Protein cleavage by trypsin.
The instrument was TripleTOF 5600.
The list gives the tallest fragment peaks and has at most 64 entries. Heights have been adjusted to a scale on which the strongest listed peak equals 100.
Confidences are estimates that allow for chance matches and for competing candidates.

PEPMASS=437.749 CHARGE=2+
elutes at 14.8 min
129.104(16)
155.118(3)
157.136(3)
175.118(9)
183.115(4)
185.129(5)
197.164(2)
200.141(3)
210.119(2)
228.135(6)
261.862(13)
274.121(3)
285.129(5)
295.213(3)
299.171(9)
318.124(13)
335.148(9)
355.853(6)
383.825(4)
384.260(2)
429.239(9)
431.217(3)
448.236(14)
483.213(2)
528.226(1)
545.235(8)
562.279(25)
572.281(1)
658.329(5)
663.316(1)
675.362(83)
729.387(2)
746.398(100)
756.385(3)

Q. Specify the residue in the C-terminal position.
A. R, arginine.

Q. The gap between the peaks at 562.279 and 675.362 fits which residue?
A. The residue mass of leucine or isoleucine (L/I) is 113.084, which matches the gap of 113.083.

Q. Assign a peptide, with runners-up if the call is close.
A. KALNLC[+57.0215]R - very high, 99%

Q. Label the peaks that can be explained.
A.
175.118,y1
183.115,b2-NH3
185.129,int. AL
200.141,b2
228.135,int. LN
274.121,int. LC[+57.0215]
295.213,b3-H2O
299.171,int. ALN
318.124,y2-NH3
335.148,y2
429.239,precursor-NH3^2+
448.236,y3
562.279,y4
658.329,y5-NH3
675.362,y5
746.398,y6

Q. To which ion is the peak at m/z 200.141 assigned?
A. m/z 200.141 is assigned as b2, that is, the first 2 residues (KA), charge 1+.